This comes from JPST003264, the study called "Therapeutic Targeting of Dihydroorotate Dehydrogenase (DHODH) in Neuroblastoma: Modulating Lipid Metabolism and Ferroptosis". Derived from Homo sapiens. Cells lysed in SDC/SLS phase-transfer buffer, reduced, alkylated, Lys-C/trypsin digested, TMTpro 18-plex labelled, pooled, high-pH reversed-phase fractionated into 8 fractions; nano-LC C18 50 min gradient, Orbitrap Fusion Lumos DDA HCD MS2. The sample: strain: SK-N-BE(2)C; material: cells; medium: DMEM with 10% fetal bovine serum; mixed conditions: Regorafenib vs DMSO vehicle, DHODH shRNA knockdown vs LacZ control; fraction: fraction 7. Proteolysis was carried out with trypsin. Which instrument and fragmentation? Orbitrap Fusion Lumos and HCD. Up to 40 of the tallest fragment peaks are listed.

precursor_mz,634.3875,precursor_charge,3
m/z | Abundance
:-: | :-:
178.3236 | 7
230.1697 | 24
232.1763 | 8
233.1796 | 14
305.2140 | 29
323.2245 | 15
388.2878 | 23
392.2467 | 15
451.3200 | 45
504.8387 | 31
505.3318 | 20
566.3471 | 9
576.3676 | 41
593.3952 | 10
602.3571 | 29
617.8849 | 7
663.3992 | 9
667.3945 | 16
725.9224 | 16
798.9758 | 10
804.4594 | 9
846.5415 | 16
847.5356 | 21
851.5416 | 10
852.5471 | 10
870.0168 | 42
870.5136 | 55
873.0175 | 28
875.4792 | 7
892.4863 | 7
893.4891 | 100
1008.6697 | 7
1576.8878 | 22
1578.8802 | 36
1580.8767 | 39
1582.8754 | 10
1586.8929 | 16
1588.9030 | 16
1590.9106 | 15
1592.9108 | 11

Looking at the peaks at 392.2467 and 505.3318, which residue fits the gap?
A gap of 113.0851 fits leucine or isoleucine (L/I), residue mass 113.0841.

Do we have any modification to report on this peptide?
Yes, the peptide has a TMTpro tag on the N-terminus, a TMTpro tag on K4 and a TMTpro tag on K9.

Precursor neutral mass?
Neutral mass = 3 × (m/z − 1.00728) = 1900.141 Da.

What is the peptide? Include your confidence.
(tmtpro)-SLAK(tmtpro)PETDK(tmtpro) (99%)

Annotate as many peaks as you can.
[(305.2140, "cleaved tag"), (392.2467, "b(1)"), (451.3200, "y(1)"), (504.8387, "b(4)^2"), (505.3318, "b(2)"), (566.3471, "y(2)"), (576.3676, "b(3)"), (617.8849, "b(6)^2"), (663.3992, "y(6)^2"), (667.3945, "y(3)"), (725.9224, "b(8)^2"), (875.4792, "y(5)-H2O"), (893.4891, "y(5)"), (1008.6697, "b(4)")]